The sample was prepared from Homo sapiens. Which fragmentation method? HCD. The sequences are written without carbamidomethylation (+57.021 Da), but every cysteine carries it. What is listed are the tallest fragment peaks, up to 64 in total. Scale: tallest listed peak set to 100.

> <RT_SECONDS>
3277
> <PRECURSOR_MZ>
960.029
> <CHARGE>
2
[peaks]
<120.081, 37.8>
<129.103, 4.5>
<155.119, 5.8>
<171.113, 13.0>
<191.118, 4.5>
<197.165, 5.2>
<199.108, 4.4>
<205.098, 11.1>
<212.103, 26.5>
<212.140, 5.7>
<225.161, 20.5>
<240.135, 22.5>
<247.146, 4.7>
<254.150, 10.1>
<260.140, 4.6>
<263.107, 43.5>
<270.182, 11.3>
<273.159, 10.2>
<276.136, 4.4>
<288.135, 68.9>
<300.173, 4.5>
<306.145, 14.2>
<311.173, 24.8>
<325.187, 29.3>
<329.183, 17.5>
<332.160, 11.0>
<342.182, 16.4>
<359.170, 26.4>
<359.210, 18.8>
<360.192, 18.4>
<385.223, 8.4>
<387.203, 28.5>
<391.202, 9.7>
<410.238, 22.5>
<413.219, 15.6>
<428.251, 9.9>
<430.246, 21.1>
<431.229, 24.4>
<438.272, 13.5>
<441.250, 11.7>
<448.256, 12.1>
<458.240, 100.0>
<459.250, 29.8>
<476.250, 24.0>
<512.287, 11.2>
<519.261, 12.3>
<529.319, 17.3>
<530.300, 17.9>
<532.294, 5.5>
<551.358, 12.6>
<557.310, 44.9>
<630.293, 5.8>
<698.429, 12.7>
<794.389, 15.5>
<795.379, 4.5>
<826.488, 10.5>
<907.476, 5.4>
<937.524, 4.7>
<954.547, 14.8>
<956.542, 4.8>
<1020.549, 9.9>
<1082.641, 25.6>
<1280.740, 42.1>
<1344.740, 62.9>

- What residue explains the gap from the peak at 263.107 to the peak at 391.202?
  The two peaks differ by 128.095; this matches lysine (K), residue mass 128.095.

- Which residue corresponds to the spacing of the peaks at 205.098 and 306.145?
  Delta = 101.047; match: threonine (T) (residue mass 101.048).

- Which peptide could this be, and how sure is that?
  FGTVAVPNILLFQGAKPM[Oxidation] (prob. 0.98)

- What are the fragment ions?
  120.08,Imm-F
171.11,internal VA
199.11,y2-CH4SO
205.10,b2
212.10,internal PN
263.11,y2
270.18,internal VAV
276.14,internal FQ
288.14,b3-H2O
306.15,b3
311.17,internal VPN
325.19,internal PNI
329.18,internal GTVA
385.22,internal QGAK
387.20,b4-H2O
391.20,y3
438.27,internal PNIL
448.26,a5
458.24,b5-H2O
476.25,b5
519.26,y5
551.36,internal PNILL
557.31,b6-H2O
630.29,y6-NH3
698.43,internal PNILLF
794.39,y7
907.48,y8
1020.55,y9
1280.74,y12-CH4SO
1344.74,y12